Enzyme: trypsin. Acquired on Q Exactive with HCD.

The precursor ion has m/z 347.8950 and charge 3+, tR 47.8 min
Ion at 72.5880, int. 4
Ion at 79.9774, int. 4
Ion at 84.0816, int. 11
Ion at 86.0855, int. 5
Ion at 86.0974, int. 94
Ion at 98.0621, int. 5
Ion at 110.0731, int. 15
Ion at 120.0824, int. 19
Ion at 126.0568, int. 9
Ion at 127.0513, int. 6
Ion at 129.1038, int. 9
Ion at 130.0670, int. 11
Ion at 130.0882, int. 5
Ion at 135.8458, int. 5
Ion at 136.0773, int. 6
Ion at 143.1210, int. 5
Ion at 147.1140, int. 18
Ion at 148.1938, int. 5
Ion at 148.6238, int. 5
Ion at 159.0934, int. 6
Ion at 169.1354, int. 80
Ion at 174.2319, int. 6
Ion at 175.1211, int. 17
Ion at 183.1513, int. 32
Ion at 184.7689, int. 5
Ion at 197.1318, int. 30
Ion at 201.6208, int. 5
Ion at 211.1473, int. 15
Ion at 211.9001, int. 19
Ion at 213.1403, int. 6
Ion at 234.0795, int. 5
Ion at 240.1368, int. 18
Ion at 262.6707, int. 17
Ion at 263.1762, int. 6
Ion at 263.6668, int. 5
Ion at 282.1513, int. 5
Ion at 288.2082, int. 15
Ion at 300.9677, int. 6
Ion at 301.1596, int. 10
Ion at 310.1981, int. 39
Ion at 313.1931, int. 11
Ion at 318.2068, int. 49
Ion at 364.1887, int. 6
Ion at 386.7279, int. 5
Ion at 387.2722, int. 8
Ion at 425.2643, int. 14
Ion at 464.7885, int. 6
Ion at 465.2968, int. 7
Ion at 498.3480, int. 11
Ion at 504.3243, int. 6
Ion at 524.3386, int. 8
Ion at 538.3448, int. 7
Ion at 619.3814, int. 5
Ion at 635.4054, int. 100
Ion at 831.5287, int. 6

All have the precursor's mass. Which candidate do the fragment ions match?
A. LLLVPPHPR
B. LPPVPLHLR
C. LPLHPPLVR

Answer: B

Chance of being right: 99%
Peaks accounted for:
86.0974 → imm. L/I
110.0731 → imm. H
169.1354 → internal PV-CO
175.1211 → y1
183.1513 → a2
197.1318 → internal PV
211.1473 → b2
213.1403 → y3 2+
288.2082 → y2
310.1981 → y8 3+
318.2068 → y5 2+
425.2643 → y3
464.7885 → y8 2+
504.3243 → b5
538.3448 → y4
635.4054 → y5
831.5287 → y7